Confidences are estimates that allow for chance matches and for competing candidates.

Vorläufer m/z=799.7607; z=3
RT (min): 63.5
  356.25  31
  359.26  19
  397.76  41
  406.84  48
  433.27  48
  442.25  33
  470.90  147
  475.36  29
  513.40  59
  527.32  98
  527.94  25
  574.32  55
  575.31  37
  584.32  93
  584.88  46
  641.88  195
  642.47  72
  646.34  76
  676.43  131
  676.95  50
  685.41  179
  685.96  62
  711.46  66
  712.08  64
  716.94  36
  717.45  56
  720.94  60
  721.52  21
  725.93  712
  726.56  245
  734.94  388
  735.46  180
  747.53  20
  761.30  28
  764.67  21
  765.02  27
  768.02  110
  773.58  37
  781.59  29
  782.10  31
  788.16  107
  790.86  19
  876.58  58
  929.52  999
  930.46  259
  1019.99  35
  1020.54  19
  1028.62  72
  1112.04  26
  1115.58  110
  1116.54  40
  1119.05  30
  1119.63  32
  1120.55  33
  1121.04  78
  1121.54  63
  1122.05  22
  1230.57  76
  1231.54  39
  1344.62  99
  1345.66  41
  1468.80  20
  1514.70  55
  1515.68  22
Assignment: [+304.2071]-AVVHTAGLNDSVPADATDLAR, 99%
Mods: a TMTpro tag on the N-terminus; Elemental formula: C96[13C]7H170N28[15N]2O35; Precursor error: -0.7 ppm; Bonds covered: 15 of 20; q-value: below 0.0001; Taxon: Streptomyces formicae; Measured neutral mass: 2396.260 Da
Peak assignments: 359.26 (y3); 646.34 (y6); 761.30 (y7); 929.52 (y9); 1028.62 (y10); 1115.58 (y11); 1230.57 (y12); 1344.62 (y13); 1514.70 (y15); 475.36 (b2); 574.32 (b3); 711.46 (b4); 356.25 (b4++); 406.84 (b5++); 442.25 (b6++); 470.90 (b7++); 527.32 (b8++); 584.32 (b9++); 685.41 (b11++); 1468.80 (b12); 734.94 (b12++); 876.58 (b15++); 1019.99 (b18++); 1112.04 (b20++); 676.43 (b11-H2O++); 725.93 (b12-H2O++); 641.88 (b10++ or y19+++); 930.46 (y9 13C); 1116.54 (y11 13C); 1231.54 (y12 13C); 1345.66 (y13 13C); 1515.68 (y15 13C)

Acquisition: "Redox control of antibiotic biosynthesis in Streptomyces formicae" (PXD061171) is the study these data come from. The analysed material came from Streptomyces formicae. Digestion enzyme: trypsin. Instrument = Orbitrap Eclipse; fragmentation = CID. MS2 resolution: low (0.5 m/z tolerance).